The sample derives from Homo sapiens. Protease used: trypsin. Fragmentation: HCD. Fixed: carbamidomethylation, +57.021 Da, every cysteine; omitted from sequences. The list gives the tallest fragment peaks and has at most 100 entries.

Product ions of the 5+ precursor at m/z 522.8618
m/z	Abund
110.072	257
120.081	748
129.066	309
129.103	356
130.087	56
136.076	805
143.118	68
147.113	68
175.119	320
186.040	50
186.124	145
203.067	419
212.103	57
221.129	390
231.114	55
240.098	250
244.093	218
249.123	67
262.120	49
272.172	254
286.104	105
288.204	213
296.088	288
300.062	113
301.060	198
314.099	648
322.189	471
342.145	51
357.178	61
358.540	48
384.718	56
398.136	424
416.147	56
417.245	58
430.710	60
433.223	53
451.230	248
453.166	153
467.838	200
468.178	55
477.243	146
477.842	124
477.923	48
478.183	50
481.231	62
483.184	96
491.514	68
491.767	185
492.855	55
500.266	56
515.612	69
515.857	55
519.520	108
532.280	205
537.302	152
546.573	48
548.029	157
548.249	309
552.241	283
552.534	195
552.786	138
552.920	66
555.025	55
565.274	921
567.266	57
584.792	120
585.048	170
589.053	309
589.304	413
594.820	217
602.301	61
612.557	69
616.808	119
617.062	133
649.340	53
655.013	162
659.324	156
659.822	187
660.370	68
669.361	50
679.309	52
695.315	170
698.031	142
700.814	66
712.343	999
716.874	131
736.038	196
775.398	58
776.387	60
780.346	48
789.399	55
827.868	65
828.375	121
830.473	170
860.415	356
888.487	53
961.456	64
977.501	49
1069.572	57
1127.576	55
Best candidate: EQFNEFRDLN(deam)KDGKLDKDEIR
Confidence: 0.50
Next best: EQFN(deam)EFRDLNKDGKLDKDEIR - 0.45
From protein: Reticulocalbin-1 (RCN1, Q15293); Position in protein: 250-270; Organism: Homo sapiens; Measured neutral mass: 2609.273 Da
Annotation under the best match: {"y1": 175.119, "y2": 288.204, "y3": 417.245, "y4": 532.280, "y5": 660.370, "y6": 775.398, "y7": 888.487, "y9++": 537.302, "y9+++": 358.540, "y10++": 594.820, "y12+++": 477.923, "y13+++": 515.612, "y16+++": 655.013, "y17+++": 698.031, "y18+++": 736.038, "b2-H2O": 240.098, "imm(F)": 120.081}